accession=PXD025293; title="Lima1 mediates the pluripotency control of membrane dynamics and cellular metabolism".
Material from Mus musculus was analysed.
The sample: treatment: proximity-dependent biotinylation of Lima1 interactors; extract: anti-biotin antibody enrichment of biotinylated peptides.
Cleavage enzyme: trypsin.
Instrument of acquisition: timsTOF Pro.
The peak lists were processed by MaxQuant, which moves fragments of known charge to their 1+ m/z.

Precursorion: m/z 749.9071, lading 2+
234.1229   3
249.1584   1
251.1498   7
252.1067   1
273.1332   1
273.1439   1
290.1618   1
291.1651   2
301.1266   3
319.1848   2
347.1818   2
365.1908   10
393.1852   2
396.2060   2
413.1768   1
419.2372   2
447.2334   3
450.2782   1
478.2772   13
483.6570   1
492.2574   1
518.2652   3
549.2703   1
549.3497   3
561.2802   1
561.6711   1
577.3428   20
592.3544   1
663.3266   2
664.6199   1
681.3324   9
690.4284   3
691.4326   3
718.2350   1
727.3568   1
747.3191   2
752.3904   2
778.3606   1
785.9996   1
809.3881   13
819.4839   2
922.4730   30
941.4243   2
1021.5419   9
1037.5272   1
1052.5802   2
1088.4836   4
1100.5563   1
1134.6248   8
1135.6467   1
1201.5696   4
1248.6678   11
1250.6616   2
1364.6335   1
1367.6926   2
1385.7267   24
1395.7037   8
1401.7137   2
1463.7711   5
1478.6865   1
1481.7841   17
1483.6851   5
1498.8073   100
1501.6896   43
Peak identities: 447.2334 [y4]; 518.2652 [y5 +A]; 681.3324 [y6 +Y]; 809.3881 [y7 +Q]; 922.4730 [y8 +I]; 1021.5419 [y9 +V]; 1134.6248 [y10 +L]; 1248.6678 [y11 +N]; 1385.7267 [y12 +H]; 251.1498 [b2 +LH]; 365.1908 [b3 +N]; 478.2772 [b4 +L]; 577.3428 [b5 +V]; 690.4284 [b6 +I]; 1052.5802 [b9 +QYA]; 663.3266 [y6-H2O]; 347.1818 [b3-H2O]; 1250.6616 [b11-NH3]; 450.2782 [a4]; 549.3497 [a5]; 1498.8073 [precursor]; 252.1067 [int. HN]
Plausible peptides: {"LHNLVIQYASQGR": "99%"}
Calculated monoisotopic mass: 1497.8052 Da
Mass error: -3.7 ppm
Share of listed intensity explained: 66%
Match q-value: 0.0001
Measured neutral mass: 1497.800 Da
Termini: one end was not made by the enzyme